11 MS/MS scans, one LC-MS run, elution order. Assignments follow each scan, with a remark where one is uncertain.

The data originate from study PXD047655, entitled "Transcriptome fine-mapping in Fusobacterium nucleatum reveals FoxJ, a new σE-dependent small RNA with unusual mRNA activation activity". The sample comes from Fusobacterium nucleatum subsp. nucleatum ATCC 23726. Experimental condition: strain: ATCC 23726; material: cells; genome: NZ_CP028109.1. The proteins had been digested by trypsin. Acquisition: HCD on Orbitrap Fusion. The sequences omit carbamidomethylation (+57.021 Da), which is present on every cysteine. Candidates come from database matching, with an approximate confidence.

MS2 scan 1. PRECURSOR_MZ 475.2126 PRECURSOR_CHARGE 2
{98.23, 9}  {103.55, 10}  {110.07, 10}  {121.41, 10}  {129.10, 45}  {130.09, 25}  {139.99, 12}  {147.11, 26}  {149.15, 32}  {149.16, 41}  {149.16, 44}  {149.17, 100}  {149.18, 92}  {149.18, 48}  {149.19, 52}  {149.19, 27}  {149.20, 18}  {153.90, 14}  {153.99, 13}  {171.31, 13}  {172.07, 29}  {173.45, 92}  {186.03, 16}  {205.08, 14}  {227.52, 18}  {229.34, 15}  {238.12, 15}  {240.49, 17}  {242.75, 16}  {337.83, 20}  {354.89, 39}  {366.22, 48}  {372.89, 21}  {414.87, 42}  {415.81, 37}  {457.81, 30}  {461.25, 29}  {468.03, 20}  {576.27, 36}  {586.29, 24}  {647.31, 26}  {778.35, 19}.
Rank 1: GNMADTQGR
Match confidence: 90%
Modifications: none | Mass error: +2.4 ppm | Precursor neutral mass: 948.411 Da | Order not shown by the fragments: G1-N2, T6-R9
Fragment annotation: b(2) = 172.07, y(4) = 461.25, y(5) = 576.27, y(6) = 647.31, y(7) = 778.35

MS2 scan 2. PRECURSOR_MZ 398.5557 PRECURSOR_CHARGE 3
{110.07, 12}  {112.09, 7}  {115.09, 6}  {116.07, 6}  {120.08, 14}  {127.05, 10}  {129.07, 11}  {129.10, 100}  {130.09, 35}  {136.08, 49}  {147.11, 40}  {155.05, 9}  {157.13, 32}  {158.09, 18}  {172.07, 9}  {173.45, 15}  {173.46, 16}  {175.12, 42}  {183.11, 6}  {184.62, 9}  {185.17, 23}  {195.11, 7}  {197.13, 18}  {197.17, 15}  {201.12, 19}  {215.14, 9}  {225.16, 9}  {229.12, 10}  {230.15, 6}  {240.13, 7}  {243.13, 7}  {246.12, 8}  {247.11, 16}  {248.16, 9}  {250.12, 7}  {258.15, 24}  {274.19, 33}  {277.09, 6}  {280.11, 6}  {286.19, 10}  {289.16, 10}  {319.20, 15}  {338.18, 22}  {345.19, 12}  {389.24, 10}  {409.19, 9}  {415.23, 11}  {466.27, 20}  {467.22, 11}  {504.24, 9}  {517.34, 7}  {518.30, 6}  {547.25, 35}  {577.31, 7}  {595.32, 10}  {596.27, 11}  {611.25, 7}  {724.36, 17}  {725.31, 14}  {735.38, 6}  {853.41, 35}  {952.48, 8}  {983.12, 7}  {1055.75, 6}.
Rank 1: KIVEEEYRK
Match confidence: 99%
Modifications: none | Mass error: +0.1 ppm | Precursor neutral mass: 1192.645 Da | Order not shown by the fragments: K1-I2, Y7-R8
Fragment annotation: immonium R-NH3 = 112.09, y(1)-H2O = 129.10, y(1)-NH3 = 130.09, immonium Y = 136.08, y(1) = 147.11, b(2)-NH3 = 225.16, y(2)-NH3 = 286.19, y(4)-H2O++ = 289.16, y(3) = 466.27, y(4)-H2O = 577.31, y(4) = 595.32, y(5) = 724.36, y(6) = 853.41, y(7) = 952.48

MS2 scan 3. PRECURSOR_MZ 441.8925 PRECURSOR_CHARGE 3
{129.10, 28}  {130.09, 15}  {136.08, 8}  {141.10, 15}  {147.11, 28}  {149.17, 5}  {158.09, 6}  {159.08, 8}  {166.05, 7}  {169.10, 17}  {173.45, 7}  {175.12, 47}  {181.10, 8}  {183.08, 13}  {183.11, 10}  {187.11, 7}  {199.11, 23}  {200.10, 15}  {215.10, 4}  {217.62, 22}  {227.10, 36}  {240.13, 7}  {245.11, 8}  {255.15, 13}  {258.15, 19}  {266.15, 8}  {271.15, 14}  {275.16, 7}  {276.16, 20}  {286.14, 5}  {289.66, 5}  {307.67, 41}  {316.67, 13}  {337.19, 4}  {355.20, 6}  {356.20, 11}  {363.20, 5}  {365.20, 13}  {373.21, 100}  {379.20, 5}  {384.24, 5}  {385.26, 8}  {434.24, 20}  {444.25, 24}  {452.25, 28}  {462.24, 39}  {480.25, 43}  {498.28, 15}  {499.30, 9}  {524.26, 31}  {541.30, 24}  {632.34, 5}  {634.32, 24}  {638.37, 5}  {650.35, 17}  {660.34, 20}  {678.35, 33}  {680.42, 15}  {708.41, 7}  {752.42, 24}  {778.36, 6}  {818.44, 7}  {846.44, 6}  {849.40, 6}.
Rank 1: unknown
Precursor neutral mass: 1322.656 Da

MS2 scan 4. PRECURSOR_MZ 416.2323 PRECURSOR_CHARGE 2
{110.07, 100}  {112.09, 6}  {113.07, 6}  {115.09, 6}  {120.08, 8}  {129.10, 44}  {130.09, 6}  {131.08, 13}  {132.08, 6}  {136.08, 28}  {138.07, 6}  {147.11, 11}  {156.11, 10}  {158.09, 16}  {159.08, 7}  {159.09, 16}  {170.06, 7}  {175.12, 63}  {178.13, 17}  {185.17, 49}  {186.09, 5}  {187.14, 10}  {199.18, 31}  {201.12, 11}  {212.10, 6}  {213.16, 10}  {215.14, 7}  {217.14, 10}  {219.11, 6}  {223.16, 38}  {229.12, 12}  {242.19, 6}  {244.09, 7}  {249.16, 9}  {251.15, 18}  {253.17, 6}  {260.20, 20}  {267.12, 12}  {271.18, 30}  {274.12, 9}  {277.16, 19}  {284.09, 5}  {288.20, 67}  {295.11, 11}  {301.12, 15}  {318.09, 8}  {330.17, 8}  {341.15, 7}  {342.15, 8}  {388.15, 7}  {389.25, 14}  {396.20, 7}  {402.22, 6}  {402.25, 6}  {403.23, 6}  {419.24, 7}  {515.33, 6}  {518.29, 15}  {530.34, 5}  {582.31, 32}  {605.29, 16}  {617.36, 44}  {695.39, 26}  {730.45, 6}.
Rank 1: LLSDDIR
Match confidence: 55%
Next best: ILSDDIR (10%)
Leucine and isoleucine cannot be told apart here.
Precursor neutral mass: 830.450 Da
Fragment annotation (first sequence): immonium R-NH3 = 112.09, y(1)-NH3 = 158.09, y(1) = 175.12, a(2) = 199.18, y(2)-NH3 = 271.18, y(2) = 288.20, SDD internal = 318.09, y(3) = 403.23, y(5) = 605.29

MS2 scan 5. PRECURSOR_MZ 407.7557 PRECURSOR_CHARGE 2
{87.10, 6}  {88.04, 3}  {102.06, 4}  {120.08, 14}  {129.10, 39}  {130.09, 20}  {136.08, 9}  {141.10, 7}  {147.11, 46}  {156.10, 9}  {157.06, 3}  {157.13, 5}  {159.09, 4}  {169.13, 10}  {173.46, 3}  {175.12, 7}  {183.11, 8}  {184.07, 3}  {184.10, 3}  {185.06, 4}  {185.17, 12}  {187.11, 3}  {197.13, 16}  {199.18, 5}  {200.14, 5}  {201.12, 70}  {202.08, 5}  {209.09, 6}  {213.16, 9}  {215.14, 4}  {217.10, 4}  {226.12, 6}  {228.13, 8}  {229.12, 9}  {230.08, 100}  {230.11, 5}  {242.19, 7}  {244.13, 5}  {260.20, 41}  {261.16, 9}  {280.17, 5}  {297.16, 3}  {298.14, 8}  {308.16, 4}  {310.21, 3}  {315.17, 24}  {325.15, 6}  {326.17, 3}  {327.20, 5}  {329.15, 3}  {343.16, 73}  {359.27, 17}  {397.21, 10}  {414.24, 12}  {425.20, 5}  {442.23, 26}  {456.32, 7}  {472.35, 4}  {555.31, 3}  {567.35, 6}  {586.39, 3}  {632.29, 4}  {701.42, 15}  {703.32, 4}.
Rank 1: LVNDILK
Match confidence: 80%
Precursor neutral mass: 813.497 Da
Fragment annotation: immonium D = 88.04, y(1)-H2O = 129.10, y(1)-NH3 = 130.09, y(1) = 147.11, a(2) = 185.17, b(2) = 213.16, y(2)-H2O = 242.19, y(2) = 260.20, b(3) = 327.20, VND internal = 329.15, NDI internal = 343.16, a(4) = 414.24, b(4)-NH3 = 425.20, b(4) = 442.23, b(5) = 555.31, y(6) = 701.42

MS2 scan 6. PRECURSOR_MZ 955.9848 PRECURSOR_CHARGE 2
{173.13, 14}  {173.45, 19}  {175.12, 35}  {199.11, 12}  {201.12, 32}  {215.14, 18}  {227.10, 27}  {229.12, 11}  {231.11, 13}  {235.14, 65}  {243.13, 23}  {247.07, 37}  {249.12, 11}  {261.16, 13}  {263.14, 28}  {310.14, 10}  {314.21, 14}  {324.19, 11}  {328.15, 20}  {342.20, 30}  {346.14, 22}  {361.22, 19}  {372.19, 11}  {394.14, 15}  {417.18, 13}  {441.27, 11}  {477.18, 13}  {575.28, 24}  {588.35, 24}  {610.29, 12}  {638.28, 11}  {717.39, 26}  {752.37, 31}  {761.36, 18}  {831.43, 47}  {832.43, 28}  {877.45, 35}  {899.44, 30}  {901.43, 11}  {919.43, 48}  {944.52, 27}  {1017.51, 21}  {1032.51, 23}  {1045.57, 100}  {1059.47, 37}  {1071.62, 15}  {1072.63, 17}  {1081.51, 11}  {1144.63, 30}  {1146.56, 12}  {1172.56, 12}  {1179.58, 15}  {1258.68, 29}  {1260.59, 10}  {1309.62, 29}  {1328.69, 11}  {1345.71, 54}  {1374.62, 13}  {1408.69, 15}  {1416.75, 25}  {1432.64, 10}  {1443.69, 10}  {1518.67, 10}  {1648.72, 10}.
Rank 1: KLPETYFIGTWGEQNK
Match confidence: 85%
Modifications: none | Mass error: -1.2 ppm | Precursor neutral mass: 1909.955 Da | Order not shown by the fragments: K1-E4, T5-Y6, G9-T10, G12-Q14, N15-K16
Fragment annotation: y(2) = 261.16, y(3)-NH3 = 372.19, y(5) = 575.28, y(6) = 761.36, y(8) = 919.43, y(9) = 1032.51, y(10) = 1179.58, y(12) = 1443.69
Probable second peptide in the scan: MDFTASNVTINENISVR (2+), giving y(1) = 175.12, b(2) = 247.07, y(3) = 361.22, b(3) = 394.14, y(5) = 588.35, y(6) = 717.39, y(7) = 831.43, y(8) = 944.52, y(9) = 1045.57, y(10) = 1144.63, y(11) = 1258.68, y(12) = 1345.71, y(13) = 1416.75

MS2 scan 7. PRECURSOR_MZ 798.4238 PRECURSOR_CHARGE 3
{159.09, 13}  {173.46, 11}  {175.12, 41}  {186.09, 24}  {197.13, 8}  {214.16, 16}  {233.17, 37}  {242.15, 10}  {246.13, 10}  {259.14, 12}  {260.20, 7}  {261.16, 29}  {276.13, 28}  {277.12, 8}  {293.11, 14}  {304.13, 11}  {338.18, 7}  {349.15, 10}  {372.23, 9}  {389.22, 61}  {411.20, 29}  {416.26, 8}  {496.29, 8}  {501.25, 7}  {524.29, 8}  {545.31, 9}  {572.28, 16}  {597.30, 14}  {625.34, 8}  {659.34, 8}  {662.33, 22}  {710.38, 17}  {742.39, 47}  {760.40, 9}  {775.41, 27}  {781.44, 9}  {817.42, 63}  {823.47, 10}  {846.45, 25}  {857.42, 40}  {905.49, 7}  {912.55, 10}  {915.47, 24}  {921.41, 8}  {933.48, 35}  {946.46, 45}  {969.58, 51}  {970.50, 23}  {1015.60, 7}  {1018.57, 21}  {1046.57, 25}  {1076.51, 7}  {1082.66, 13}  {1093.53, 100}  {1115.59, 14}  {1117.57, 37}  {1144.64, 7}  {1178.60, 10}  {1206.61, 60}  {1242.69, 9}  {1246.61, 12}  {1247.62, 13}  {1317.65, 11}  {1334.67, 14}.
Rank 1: no confident match
Precursor neutral mass: 2392.250 Da
Seems to contain ions of: ANYEFIDGIAYYR (2+), giving y(1) = 175.12, b(2) = 186.09, y(2) = 338.18, b(3) = 349.15, y(3) = 501.25, y(4) = 572.28, y(6) = 742.39, y(7) = 857.42, y(8) = 970.50, y(9) = 1117.57, y(10) = 1246.61

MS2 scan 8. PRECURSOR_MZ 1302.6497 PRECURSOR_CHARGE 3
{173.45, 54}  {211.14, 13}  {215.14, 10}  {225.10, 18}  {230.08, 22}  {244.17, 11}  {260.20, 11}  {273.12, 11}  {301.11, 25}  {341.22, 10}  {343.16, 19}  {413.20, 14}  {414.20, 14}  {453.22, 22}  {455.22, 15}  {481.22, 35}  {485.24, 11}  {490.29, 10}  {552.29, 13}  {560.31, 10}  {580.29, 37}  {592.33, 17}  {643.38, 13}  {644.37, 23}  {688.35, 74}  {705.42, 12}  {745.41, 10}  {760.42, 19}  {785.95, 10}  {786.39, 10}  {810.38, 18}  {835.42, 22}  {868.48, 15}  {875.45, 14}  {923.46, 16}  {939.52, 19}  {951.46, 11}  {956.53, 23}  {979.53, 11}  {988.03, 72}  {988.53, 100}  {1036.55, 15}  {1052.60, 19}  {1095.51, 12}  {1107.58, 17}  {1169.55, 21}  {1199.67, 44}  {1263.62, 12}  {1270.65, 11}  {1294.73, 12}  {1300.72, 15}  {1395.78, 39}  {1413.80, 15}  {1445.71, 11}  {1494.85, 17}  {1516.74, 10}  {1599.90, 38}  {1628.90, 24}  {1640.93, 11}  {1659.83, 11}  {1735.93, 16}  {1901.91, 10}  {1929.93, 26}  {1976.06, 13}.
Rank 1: not identified
Precursor neutral mass: 3904.927 Da
Seems to contain ions of: LDNLCAFLDSNNLQIDGNVTEIK (2+), giving y(2) = 260.20, b(3) = 343.16, y(4) = 490.29, y(7) = 760.42, y(8) = 875.45, y(9) = 988.53, y(15) = 1659.83

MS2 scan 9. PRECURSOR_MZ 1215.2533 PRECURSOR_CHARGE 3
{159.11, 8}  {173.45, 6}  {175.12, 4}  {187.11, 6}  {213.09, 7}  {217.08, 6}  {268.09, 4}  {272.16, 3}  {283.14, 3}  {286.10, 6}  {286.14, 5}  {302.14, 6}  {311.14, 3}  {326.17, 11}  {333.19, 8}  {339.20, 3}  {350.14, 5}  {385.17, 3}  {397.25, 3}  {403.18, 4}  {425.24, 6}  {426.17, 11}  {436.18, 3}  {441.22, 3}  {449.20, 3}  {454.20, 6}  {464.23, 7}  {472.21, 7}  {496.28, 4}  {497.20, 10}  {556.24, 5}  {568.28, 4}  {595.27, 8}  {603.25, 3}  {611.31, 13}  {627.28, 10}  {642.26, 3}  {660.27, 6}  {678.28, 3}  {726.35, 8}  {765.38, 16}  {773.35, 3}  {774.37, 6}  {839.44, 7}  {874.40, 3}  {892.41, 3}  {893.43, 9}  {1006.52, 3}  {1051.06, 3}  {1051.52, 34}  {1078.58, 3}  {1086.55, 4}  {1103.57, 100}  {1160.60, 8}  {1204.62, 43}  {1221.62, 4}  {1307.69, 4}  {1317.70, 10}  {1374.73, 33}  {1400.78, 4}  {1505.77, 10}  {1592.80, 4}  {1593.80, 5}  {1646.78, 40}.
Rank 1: no reliable match
Precursor neutral mass: 3642.738 Da

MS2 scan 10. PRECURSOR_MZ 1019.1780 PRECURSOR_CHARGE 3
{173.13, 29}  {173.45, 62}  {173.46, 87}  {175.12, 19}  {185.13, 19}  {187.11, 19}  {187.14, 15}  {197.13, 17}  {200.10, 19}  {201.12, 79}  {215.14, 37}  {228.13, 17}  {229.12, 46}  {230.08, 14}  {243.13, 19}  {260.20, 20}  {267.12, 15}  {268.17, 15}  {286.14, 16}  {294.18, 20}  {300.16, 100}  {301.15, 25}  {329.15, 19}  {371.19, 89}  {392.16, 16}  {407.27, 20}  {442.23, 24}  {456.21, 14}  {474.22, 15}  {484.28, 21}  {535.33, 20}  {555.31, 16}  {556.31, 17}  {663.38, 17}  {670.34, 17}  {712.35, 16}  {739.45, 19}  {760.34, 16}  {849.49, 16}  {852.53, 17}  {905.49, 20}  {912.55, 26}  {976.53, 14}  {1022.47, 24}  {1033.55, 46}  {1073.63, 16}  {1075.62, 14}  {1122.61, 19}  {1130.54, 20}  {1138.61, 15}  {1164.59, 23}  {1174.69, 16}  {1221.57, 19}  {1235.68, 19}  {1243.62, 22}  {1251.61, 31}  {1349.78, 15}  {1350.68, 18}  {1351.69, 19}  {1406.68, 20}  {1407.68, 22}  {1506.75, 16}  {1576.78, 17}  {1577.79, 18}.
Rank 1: unassigned
Precursor neutral mass: 3054.512 Da
Seems to contain ions of: DLAAIAMSYGHIYVAQVSMGANQQQFIK (3+), giving b(2) = 229.12, y(2) = 260.20, b(3) = 300.16, b(4) = 371.19, y(3) = 407.27, b(5) = 484.28, y(4) = 535.33, b(6) = 555.31, y(5) = 663.38, y(7) = 905.49, y(9) = 1033.55, b(11) = 1130.54, y(10) = 1164.59, b(12) = 1243.62, y(11) = 1251.61, y(12) = 1350.68, b(13) = 1406.68, b(15) = 1576.78

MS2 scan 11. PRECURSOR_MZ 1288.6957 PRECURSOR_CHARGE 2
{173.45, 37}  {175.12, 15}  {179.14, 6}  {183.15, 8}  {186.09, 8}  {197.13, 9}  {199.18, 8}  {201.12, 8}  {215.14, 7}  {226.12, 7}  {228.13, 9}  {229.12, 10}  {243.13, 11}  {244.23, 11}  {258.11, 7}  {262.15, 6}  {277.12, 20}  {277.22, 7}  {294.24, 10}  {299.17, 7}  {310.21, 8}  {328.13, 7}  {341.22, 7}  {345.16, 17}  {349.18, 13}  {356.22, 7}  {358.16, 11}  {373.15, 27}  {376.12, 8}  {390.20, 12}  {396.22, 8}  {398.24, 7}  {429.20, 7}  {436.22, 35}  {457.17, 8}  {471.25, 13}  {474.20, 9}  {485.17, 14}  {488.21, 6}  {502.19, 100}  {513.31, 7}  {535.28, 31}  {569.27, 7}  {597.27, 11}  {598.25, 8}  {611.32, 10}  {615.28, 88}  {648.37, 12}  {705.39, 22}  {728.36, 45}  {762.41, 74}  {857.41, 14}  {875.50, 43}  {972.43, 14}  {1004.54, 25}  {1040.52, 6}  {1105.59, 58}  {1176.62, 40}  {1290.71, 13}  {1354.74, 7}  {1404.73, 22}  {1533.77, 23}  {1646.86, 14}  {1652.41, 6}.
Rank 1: not identified
Precursor neutral mass: 2575.377 Da